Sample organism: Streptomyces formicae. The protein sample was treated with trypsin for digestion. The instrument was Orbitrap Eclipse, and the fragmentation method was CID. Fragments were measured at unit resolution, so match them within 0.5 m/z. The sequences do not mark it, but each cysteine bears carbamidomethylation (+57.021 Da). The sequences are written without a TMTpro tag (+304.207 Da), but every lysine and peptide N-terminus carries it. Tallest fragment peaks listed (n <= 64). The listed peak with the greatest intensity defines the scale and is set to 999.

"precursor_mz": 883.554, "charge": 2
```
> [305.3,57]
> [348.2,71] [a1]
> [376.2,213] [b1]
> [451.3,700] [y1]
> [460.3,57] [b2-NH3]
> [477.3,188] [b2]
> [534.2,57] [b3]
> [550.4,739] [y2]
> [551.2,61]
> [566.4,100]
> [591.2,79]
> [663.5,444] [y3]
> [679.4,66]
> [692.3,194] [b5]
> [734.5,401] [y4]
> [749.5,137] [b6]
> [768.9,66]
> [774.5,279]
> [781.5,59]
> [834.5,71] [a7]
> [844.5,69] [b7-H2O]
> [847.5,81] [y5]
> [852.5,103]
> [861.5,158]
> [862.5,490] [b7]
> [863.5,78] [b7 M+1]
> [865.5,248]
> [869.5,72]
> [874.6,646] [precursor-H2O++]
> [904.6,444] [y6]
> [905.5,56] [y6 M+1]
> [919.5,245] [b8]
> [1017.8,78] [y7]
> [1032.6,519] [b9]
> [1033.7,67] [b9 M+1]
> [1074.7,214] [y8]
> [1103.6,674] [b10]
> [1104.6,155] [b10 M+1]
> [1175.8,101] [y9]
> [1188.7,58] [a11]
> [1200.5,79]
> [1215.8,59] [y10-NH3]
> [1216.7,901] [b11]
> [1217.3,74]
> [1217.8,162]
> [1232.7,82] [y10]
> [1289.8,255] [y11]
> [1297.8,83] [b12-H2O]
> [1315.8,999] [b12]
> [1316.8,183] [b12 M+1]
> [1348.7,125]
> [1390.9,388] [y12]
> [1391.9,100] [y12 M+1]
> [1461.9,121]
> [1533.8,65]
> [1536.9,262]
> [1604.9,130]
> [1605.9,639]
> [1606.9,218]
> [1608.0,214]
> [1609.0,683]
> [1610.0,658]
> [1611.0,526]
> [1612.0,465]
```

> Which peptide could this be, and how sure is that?
ATGGTGLGLAIVK [very high, 99%]